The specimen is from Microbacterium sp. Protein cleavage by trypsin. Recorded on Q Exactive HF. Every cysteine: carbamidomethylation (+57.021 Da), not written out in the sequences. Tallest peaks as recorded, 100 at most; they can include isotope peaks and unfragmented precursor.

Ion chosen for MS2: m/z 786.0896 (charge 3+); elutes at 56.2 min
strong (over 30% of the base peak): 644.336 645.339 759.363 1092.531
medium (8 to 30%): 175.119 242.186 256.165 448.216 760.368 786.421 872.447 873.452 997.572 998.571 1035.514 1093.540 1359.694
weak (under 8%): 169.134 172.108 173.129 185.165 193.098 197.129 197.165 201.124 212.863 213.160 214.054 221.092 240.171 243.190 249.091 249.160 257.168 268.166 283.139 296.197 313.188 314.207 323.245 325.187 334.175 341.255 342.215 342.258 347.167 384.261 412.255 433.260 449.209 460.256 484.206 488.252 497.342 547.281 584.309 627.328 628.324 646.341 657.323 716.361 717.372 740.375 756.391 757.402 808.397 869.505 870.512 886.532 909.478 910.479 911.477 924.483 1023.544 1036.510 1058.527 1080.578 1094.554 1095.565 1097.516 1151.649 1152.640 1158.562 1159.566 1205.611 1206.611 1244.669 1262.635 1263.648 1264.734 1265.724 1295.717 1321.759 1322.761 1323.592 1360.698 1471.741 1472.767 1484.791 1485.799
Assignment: IKVGVKEDQPGLGYLDPVTGDR, secure, 99%
Chemical formula: C104H170N28O34
Calculated mass: 2355.2434 Da
Precursor mass error: +1.5 ppm
Intensity explained: 78%
Cleavages seen: 16 of 21
Order taken from the database: I1-K2, G4-V5, K6-D8, G20-D21
Fragment matches: 169.134 -> internal-PV-CO; 173.129 -> internal-VT-CO; 175.119 -> y1; 193.098 -> internal-GY-CO; 197.129 -> internal-PV; 201.124 -> internal-VT; 221.092 -> internal-GY; 240.171 -> b5-H2O²⁺; 242.186 -> b2; 243.190 -> b2 13C; 256.165 -> internal-VGV; 257.168 -> internal-VGV 13C; 268.166 -> internal-PGL; 283.139 -> internal-QPG; 323.245 -> b3-H2O; 325.187 -> internal-PGLG; 334.175 -> internal-LGY; 341.255 -> b3; 342.258 -> b3 13C; 347.167 -> y3; 384.261 -> internal-KVGV; 448.216 -> y4; 488.252 -> internal-PGLGY; 497.342 -> b5; 547.281 -> y5; 644.336 -> y6; 645.339 -> y6 13C; 646.341 -> y6 13C2; 759.363 -> y7; 760.368 -> y7 13C; 869.505 -> b8; 870.512 -> b8 13C; 872.447 -> y8; 873.452 -> y8 13C; 997.572 -> b9; 998.571 -> b9 13C; 1035.514 -> y9; 1036.510 -> y9 13C; 1092.531 -> y10; 1093.540 -> y10 13C; 1151.649 -> b11; 1205.611 -> y11; 1206.611 -> y11 13C; 1262.635 -> y12; 1263.648 -> y12 13C; 1264.734 -> b12; 1321.759 -> b13; 1322.761 -> b13 13C; 1359.694 -> y13; 1360.698 -> y13 13C; 1484.791 -> b14; 1485.799 -> b14 13C